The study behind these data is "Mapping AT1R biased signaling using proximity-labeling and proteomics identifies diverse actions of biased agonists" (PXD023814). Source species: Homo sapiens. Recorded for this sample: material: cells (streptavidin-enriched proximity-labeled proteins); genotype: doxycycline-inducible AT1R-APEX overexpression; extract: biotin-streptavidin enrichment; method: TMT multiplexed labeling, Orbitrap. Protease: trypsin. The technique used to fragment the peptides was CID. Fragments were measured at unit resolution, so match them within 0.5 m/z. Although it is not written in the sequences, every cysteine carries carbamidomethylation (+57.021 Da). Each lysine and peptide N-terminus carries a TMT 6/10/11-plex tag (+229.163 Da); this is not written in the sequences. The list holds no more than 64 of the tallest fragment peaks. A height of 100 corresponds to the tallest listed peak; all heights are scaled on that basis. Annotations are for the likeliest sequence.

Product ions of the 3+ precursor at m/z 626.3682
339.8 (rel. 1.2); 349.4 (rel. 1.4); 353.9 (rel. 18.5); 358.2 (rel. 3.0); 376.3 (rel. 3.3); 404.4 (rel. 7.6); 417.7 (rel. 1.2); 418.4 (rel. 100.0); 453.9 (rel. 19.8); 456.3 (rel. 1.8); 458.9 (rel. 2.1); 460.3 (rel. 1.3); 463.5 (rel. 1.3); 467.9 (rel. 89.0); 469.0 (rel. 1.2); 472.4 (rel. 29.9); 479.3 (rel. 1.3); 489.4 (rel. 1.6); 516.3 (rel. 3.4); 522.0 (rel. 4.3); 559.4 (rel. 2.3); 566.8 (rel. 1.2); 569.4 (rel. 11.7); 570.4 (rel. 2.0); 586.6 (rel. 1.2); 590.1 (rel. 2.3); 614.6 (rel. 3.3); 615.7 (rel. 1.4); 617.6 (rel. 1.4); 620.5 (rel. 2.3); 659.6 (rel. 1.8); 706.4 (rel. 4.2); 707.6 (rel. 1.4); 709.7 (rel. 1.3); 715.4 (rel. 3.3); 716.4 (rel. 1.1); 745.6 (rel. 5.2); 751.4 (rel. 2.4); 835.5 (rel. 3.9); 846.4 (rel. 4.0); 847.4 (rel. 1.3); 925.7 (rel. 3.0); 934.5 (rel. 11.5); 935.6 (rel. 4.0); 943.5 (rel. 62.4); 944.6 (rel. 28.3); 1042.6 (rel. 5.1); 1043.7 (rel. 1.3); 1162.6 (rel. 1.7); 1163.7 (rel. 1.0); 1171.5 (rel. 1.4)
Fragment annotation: 559.4 -> y4, 846.4 -> y7 +TGE, 943.5 -> y8 +P, 472.4 -> y8^2, 1042.6 -> y9 +V, 522.0 -> y9^2, 569.4 -> b3 +LLL, 706.4 -> b4 +H, 353.9 -> b4^2, 835.5 -> b5 +E, 418.4 -> b5^2, 934.5 -> b6 +V, 467.9 -> b6^2, 516.3 -> b7^2 +P, 620.5 -> precursor-H2O^3, 570.4 -> b3 13C, 847.4 -> y7 13C, 935.6 -> b6 13C, 944.6 -> y8 13C, 1043.7 -> y9 13C
Peptide: LLLHEVPTGEVWVR, 99%
Modifications: only the fixed ones
Elemental formula: C85[13C]4H142N21[15N]O22
Monoisotopic mass: 1876.0774 Da
Error: +2.9 ppm
Matched intensity: 83%
Cleavages seen: 6 of 13
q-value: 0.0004
Protein: Intersectin-2 (ITSN2, Q9NZM3)
Position in protein: 1672-1685
Species: Homo sapiens
Stretches of unproven order: L1-L3, T8-E10, V11-R14